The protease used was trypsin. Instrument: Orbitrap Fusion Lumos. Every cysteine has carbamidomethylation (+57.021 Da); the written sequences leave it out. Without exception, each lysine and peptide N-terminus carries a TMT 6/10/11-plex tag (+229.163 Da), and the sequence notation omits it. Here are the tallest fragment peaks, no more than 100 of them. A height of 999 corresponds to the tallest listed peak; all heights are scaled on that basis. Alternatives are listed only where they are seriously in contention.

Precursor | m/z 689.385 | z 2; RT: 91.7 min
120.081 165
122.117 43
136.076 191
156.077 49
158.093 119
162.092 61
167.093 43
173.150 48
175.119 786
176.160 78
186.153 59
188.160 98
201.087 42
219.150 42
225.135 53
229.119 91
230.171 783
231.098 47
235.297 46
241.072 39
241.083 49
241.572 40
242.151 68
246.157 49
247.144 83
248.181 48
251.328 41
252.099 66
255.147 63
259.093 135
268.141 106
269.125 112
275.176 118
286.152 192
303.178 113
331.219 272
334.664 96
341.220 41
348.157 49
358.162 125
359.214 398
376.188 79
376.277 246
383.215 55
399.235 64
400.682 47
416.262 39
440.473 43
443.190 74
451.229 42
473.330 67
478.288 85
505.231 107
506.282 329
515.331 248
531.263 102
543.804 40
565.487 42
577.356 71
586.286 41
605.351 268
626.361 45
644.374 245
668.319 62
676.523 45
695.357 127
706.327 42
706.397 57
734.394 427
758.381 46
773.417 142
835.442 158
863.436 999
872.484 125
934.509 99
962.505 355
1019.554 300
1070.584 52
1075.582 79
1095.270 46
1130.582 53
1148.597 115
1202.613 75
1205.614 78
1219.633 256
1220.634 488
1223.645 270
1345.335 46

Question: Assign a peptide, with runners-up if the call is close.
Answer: EFVEEVIQR
Confidence: firm

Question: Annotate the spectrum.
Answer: [(175.119, "y1"), (303.178, "y2"), (416.262, "y3"), (515.331, "y4"), (644.374, "y5"), (773.417, "y6"), (872.484, "y7"), (1019.554, "y8"), (359.214, "b1"), (506.282, "b2"), (605.351, "b3"), (734.394, "b4"), (863.436, "b5"), (962.505, "b6"), (1075.582, "b7"), (158.093, "y1-NH3"), (286.152, "y2-NH3"), (399.235, "y3-NH3"), (626.361, "y5-H2O"), (331.219, "a1"), (478.288, "a2"), (577.356, "a3"), (706.397, "a4"), (835.442, "a5"), (934.509, "a6"), (219.150, "internal-FV-CO"), (229.119, "internal-VE"), (231.098, "internal-EE-CO"), (241.083, "internal-EE-H2O"), (242.151, "internal-IQ"), (247.144, "internal-FV"), (259.093, "internal-EE"), (341.220, "internal-VIQ"), (358.162, "internal-VEE"), (376.188, "internal-FVE"), (505.231, "internal-FVEE"), (120.081, "Imm-F"), (230.171, "whole tag")]

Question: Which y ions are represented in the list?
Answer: y1, y2, y3, y4, y5, y6, y7 and y8.

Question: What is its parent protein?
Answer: von Willebrand factor (Vwf, Q8CIZ8), residues 1519 to 1527.

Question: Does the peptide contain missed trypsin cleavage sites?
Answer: It has none.